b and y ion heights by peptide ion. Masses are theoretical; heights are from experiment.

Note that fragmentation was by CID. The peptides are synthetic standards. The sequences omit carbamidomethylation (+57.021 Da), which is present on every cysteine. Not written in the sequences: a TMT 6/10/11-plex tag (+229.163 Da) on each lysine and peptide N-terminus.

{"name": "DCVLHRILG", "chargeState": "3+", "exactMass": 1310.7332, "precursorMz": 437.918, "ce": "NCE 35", "mz": [189.123, 298.187, 302.207, 345.197, 354.729, 404.264, 427.723, 458.309, 484.279, 505.228, 562.316, 595.367, 604.296, 618.858, 708.452, 717.380], "RelativeIntensity": [3, 36, 2, 17, 13, 56, 9, 22, 20, 63, 42, 100, 70, 6, 26, 20], "ann": ["y2", "y5++", "y3", "b1", "y6++", "y7++", "b5++", "y4", "y8++", "b2", "b7++", "y5", "b3", "b8++", "y6", "b4"]}

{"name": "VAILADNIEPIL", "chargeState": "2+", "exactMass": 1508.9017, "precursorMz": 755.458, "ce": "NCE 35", "mz": [245.186, 329.239, 342.239, 400.276, 471.281, 513.360, 584.365, 626.444, 697.481, 698.408, 812.508, 813.435, 884.472, 926.551, 997.556, 1039.635, 1110.641, 1168.677, 1181.678], "RelativeIntensity": [4, 1, 39, 3, 10, 7, 14, 12, 9, 15, 5, 4, 2, 6, 2, 25, 3, 100, 2], "ann": ["y2", "b1", "y3", "b2", "y4", "b3", "y5", "b4", "b5", "y6", "b6", "y7", "y8", "b7", "y9", "b8", "y10", "b9", "y11"]}

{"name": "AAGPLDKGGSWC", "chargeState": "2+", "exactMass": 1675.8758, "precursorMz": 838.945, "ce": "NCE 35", "mz": [301.207, 365.128, 372.244, 429.266, 519.747, 526.319, 556.347, 566.203, 584.858, 613.369, 624.816, 639.403, 653.327, 656.885, 688.845, 749.925, 754.430, 923.461, 1038.488, 1111.688, 1151.572, 1248.624, 1305.646, 1312.763, 1376.683], "RelativeIntensity": [14, 2, 14, 13, 1, 3, 14, 2, 5, 12, 2, 11, 4, 28, 3, 54, 100, 95, 10, 3, 2, 12, 16, 1, 12], "ann": ["b1", "y2", "b2", "b3", "y7++", "b4", "b7++", "y5", "b8++", "b9++", "y9++", "b5", "y10++", "b10++", "y11++", "b11++", "b6", "y6", "y7", "b7", "y8", "y9", "y10", "b10", "y11"]}